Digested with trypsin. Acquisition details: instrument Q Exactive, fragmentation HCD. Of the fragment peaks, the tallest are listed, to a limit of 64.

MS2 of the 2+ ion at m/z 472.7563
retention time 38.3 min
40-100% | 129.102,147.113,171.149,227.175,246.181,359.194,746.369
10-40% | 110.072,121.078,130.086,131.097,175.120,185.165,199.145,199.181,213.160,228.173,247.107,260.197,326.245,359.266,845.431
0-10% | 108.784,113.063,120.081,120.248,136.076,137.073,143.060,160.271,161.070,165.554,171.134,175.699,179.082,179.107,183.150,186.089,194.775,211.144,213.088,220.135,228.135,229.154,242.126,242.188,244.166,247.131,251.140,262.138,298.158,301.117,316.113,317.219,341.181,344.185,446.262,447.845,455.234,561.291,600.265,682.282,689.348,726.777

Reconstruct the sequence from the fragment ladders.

Precursor record: m/z 472.7563 | charge 2+ | neutral mass 943.498 Da.

y series, read from the C-terminus, starting from water plus a proton (19.018):
y1 147.113: +128.095 = K
y2 246.181: +99.068 = V
y3 317.219: +71.038 = A
y4 446.262: +129.043 = E
y5 561.291: +115.029 = D
y6 689.348: +128.057 = Q
y7 746.369: +57.021 = G
y8 845.431: +99.062 = V
From the final y ion to the whole peptide (MH+): 99.07 = V

The matching sequence is VVGQDEAVK, which has a calculated mass of 943.497 Da.

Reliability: secure
Annotated peaks:
* 129.102 = y1-H2O
* 130.086 = y1-NH3
* 147.113 = y1
* 171.149 = a2
* 186.089 = internal-GQ
* 199.145 = b2
* 228.173 = a3
* 229.154 = y2-NH3
* 246.181 = y2
* 301.117 = internal-GQD
* 316.113 = internal-DEA
* 317.219 = y3
* 446.262 = y4
* 561.291 = y5
* 689.348 = y6
* 746.369 = y7
* 845.431 = y8